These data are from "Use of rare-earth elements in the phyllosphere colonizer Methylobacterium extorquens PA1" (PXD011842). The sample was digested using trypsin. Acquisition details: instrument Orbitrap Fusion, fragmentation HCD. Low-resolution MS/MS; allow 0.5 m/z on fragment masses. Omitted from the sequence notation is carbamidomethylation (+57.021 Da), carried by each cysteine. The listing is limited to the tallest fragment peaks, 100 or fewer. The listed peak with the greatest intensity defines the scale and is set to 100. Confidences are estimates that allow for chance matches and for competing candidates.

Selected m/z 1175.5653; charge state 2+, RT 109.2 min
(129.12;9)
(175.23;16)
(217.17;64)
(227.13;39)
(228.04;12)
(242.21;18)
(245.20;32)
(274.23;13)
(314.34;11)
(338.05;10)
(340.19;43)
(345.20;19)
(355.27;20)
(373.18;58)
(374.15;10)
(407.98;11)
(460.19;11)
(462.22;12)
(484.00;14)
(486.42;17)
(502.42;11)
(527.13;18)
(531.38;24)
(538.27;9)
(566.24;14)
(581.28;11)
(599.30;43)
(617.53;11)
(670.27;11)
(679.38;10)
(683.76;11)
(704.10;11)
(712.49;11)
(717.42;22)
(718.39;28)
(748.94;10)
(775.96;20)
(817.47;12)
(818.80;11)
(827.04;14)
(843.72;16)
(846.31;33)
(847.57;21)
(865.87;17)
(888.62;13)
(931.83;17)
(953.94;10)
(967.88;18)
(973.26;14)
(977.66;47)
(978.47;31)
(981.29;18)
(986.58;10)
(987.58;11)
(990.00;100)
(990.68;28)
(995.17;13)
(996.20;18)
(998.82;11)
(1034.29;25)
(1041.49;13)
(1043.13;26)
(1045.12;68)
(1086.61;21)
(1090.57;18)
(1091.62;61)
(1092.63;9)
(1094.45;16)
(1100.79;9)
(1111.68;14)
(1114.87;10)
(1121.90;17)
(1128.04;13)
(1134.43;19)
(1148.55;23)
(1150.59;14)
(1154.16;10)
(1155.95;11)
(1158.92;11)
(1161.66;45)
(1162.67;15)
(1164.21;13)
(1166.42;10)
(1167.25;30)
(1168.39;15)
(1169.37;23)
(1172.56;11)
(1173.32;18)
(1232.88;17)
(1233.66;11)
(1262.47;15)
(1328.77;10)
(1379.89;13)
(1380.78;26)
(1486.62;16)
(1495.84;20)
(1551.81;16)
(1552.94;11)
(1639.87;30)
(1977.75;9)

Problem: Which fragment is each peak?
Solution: a2 at 217.17, b3 at 373.18, y8 at 977.66, y10 at 1161.66, b5 at 599.30, b2-H2O at 227.13, y7 at 846.31, b2 at 245.20, y8 M+1 at 978.47, y5 at 531.38, y6 at 717.42, b3-H2O at 355.27, a3 or y3 at 345.20, y9 at 1090.57, y1 at 175.23, y14 at 1551.81, y10 M+1 at 1162.67, y2 at 274.23, y4 at 460.19, y14 M+1 at 1552.94, b6 at 712.49, b11-NH3 at 1172.56, b5-H2O or y10^2 at 581.28, b3 M+1 at 374.15

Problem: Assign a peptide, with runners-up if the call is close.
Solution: MLQPELSGDFAALMEWADAVR [very strong]

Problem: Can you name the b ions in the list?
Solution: b2, b3, b5 and b6.

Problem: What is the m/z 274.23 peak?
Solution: Assignment for m/z 274.23: y2, i.e. the last 2 residues (VR), charge 1+.

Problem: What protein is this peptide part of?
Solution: Pyruvate, phosphate dikinase (ppdK, A0A1P8QT29), residues 525 to 545 (other genes whose proteins hold it: 1).